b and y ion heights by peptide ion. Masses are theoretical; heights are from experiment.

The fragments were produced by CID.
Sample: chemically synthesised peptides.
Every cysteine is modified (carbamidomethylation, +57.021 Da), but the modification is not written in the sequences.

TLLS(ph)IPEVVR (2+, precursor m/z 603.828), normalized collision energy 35
Mz 175.119 Int 13 "y1"
Mz 215.139 Int 49 "b2"
Mz 274.187 Int 22 "y2"
Mz 300.179 Int 3 "y5^2"
Mz 328.223 Int 19 "b3"
Mz 356.721 Int 9 "y6^2"
Mz 373.256 Int 64 "y3"
Mz 440.220 Int 25 "y7^2"
Mz 495.221 Int 19 "b4"
Mz 496.762 Int 100 "y8^2"
Mz 502.298 Int 23 "y4"
Mz 553.305 Int 39 "y9^2"
Mz 599.351 Int 84 "y5"
Mz 608.305 Int 3 "b5"
Mz 705.358 Int 6 "b6"
Mz 712.435 Int 26 "y6"
Mz 834.401 Int 7 "b7"
Mz 879.434 Int 61 "y7"
Mz 933.469 Int 4 "b8"
Mz 992.518 Int 46 "y8"
Mz 1032.538 Int 3 "b9"
Mz 1105.602 Int 2 "y9"

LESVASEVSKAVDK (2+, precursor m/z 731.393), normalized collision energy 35
Mz 243.134 Int 10 "b2"
Mz 262.140 Int 12 "y2"
Mz 330.166 Int 12 "b3"
Mz 361.208 Int 8 "y3"
Mz 373.724 Int 1 "y7^2"
Mz 429.234 Int 9 "b4"
Mz 432.245 Int 20 "y4"
Mz 438.245 Int 6 "y8^2"
Mz 500.271 Int 4 "b5"
Mz 515.774 Int 18 "b10^2"
Mz 517.280 Int 10 "y10^2"
Mz 551.293 Int 4 "b11^2"
Mz 560.340 Int 12 "y5"
Mz 566.814 Int 18 "y11^2"
Mz 587.304 Int 5 "b6"
Mz 600.827 Int 11 "b12^2"
Mz 610.330 Int 100 "y12^2"
Mz 647.372 Int 31 "y6"
Mz 658.341 Int 15 "b13^2"
Mz 674.851 Int 22 "y13^2"
Mz 716.346 Int 14 "b7"
Mz 746.441 Int 20 "y7"
Mz 815.415 Int 6 "b8"
Mz 875.483 Int 20 "y8"
Mz 902.447 Int 2 "b9"
Mz 962.515 Int 61 "y9"
Mz 1030.542 Int 9 "b10"
Mz 1033.552 Int 64 "y10"
Mz 1101.579 Int 15 "b11"
Mz 1132.621 Int 11 "y11"
Mz 1200.647 Int 44 "b12"
Mz 1219.653 Int 19 "y12"
Mz 1315.674 Int 22 "b13"

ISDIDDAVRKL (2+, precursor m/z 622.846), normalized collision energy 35
Mz 201.123 Int 7 "b2"
Mz 260.197 Int 3 "y2"
Mz 316.150 Int 34 "b3"
Mz 351.219 Int 6 "y6^2"
Mz 408.732 Int 15 "y7^2"
Mz 416.298 Int 12 "y3"
Mz 429.234 Int 7 "b4"
Mz 465.274 Int 56 "y8^2"
Mz 493.251 Int 2 "b9^2"
Mz 515.366 Int 7 "y4"
Mz 522.788 Int 32 "y9^2"
Mz 544.261 Int 21 "b5"
Mz 557.299 Int 15 "b10^2"
Mz 566.304 Int 63 "y10^2"
Mz 586.404 Int 38 "y5"
Mz 659.288 Int 8 "b6"
Mz 701.430 Int 57 "y6"
Mz 730.325 Int 3 "b7"
Mz 816.457 Int 100 "y7"
Mz 829.394 Int 8 "b8"
Mz 929.541 Int 18 "y8"
Mz 985.495 Int 4 "b9"
Mz 1044.568 Int 8 "y9"
Mz 1113.590 Int 1 "b10"
Mz 1131.600 Int 4 "y10"